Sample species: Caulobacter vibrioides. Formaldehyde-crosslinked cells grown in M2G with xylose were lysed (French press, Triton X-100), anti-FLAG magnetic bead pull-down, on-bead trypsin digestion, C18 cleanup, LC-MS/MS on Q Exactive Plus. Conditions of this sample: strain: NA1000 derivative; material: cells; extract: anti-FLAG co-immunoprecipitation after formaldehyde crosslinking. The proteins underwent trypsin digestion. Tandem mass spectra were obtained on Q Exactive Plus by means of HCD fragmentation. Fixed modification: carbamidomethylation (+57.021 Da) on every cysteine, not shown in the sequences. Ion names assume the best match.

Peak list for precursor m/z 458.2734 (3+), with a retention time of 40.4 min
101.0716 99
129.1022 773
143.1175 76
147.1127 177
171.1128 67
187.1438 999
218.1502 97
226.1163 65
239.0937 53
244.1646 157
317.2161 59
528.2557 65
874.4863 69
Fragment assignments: {"y1": 147.1127, "y2": 218.1502, "y3": 317.2161, "y8": 874.4863, "y1-H2O": 129.1022, "a2": 187.1438, "a3": 244.1646, "IG-CO internal": 143.1175, "IG internal": 171.1128}
Sequences that fit:
* TIGVKEIESVVAK | highly likely, 90%
Mods: none
Calculated monoisotopic mass: 1371.7973 Da
Mass error: +0.8 ppm
Share of listed intensity explained: 90%
Bonds covered: 4 of 12
Protein match: ATP-dependent clp protease ATP-binding subunit ClpA (clpA, A0A0H3C9D6)
Protein positions: 432-444
Organism: Caulobacter vibrioides
Order taken from the database: T1-K5, E6-V10